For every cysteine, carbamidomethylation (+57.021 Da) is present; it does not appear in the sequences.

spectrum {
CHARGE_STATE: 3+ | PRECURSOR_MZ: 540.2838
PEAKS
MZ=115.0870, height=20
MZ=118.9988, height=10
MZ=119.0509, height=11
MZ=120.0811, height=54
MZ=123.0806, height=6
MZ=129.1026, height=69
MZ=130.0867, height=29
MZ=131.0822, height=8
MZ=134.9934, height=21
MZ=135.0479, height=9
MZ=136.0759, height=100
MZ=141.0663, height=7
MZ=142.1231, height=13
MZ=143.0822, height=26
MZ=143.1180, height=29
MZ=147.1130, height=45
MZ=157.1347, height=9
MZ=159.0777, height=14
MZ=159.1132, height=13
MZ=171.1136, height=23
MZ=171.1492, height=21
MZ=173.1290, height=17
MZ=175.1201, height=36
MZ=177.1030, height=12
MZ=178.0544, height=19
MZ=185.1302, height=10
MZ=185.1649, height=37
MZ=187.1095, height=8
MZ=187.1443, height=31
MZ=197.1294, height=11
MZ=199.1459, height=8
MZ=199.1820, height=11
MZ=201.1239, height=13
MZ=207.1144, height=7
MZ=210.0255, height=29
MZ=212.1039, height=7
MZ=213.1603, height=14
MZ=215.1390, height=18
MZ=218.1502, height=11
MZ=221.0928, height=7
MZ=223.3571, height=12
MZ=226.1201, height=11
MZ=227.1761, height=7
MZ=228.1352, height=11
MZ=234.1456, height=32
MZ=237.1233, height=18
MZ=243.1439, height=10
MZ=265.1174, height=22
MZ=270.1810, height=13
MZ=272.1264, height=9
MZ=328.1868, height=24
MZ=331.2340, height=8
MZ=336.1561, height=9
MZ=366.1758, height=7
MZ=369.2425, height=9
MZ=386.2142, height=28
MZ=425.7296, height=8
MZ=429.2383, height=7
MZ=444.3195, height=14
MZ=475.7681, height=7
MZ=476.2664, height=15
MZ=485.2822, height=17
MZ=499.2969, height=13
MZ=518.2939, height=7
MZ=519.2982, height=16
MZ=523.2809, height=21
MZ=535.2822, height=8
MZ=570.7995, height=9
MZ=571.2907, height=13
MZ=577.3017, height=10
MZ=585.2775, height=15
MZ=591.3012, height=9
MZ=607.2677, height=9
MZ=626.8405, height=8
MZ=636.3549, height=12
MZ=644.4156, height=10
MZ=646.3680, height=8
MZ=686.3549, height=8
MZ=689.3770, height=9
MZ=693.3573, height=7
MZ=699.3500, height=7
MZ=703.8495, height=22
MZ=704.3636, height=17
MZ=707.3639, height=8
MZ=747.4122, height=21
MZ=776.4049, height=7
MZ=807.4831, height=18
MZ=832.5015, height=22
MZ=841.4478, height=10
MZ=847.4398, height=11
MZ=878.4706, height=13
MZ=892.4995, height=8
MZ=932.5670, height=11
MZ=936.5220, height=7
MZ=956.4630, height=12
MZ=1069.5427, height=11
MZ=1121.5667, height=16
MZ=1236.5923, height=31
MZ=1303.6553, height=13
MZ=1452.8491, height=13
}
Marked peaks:
m/z 129.1026: y_1-H2O
m/z 130.0867: y_1-NH3
m/z 136.0759: Y immonium
m/z 147.1130: y_1
m/z 187.1443: a_2
m/z 197.1294: b_2-H2O
m/z 215.1390: b_2
m/z 234.1456: y_2
m/z 336.1561: TYA internal
m/z 366.1758: LDH internal
m/z 476.2664: y_4
m/z 535.2822: y_9++
m/z 570.7995: y_10++
m/z 591.3012: y_5
m/z 693.3573: b_12++
m/z 841.4478: y_7
m/z 956.4630: y_8
m/z 1069.5427: y_9
m/z 1303.6553: y_11
Top candidate: LTTYALDHIDIESK
Reliability: firm
Error: +2.8 ppm
Explained intensity: 28%
Organism: Saccharomyces cerevisiae
Precursor neutral mass: 1617.830 Da
Order not fixed by the main ion series: L1-T2, H8-I9, I11-E12

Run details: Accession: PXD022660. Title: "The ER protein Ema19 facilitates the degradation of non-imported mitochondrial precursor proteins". The study's record names Chlamydomonas reinhardtii and Saccharomyces cerevisiae. Recorded for this sample: material: cell lysate; medium: full medium with 2% glucose; extract: GFP-Trap co-immunoprecipitation, on-bead tryptic digest. Protease for the digest: trypsin. Tandem mass spectra were obtained on Q Exactive HF. Fragment m/z values are singly charged equivalents where a charge could be assigned, and as recorded otherwise.